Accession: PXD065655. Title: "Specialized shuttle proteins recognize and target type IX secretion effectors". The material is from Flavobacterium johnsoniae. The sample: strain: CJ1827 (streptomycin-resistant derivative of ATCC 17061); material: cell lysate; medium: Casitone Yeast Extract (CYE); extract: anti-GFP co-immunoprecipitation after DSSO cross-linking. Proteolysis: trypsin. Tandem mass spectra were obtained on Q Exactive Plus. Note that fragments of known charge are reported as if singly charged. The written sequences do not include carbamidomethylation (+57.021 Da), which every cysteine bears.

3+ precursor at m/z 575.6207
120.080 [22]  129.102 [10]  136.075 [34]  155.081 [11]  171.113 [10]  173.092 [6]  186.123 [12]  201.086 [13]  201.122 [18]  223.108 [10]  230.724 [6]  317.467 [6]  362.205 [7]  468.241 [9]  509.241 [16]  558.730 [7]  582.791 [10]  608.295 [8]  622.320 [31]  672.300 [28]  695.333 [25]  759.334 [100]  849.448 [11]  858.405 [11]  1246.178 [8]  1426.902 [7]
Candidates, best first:
1) EVKEPGINVSYM[+15.9949]NTK | 90%
PTMs: oxidation on M12
Explained intensity: 75%
Backbone bonds with an ion: 5 of 14
Source protein: Endothelin-converting enzyme/putative endopeptidase (SAMN05444388_108136, A0A1M5RHI3)
Measured neutral mass: 1723.840 Da
Order not shown by the fragments: E1-N8, N13-K15
Assignments:
362.205: y3
509.241: y4
672.300: y5
759.334: y6
858.405: y7
129.102: y1-18
173.092: y3-17^2
695.333: y6-64
468.241: b4-18
622.320: b6-18
849.448: b8-18
201.122: a2
155.081: int(PG)
171.113: int(GI)
136.075: imm(Y)